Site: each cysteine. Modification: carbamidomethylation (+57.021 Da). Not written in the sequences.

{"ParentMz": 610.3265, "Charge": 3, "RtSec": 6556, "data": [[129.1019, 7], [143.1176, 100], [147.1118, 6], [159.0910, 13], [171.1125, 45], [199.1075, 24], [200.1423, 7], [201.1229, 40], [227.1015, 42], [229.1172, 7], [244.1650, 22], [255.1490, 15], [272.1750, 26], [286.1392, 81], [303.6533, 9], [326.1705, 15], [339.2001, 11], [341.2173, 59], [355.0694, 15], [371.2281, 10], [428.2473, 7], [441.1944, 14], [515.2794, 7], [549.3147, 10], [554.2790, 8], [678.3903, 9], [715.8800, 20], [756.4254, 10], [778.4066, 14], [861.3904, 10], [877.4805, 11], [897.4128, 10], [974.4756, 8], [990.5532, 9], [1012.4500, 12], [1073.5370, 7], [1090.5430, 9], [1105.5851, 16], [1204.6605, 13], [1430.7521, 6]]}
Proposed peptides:
#1 GLDIPEVDLVIQSSPPK plus a sodium ion in place of a proton (+21.982 Da), site not determined (90%)
Organism: Homo sapiens
Peak annotations: 147.11 y1; 244.17 y2; 341.22 y3; 428.25 y4; 515.28 y5; 756.43 y7; 1105.59 y10; 1204.66 y11; 1430.75 y13; 715.88 y13²⁺; 171.11 b2; 286.14 b3; 861.39 b8; 974.48 b9; 1073.54 b10; 129.10 y1-H2O; 877.48 y16-H2O²⁺; 143.12 a2; 199.11 internal PE-CO; 201.12 internal LD-CO; 227.10 internal PE; 229.12 internal LD; 326.17 internal DIP

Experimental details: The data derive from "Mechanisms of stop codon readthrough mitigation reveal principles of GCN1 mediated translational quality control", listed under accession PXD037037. The study covers Caenorhabditis elegans and Homo sapiens. Digested with trypsin. Spectra were recorded on Q Exactive HF using HCD fragmentation.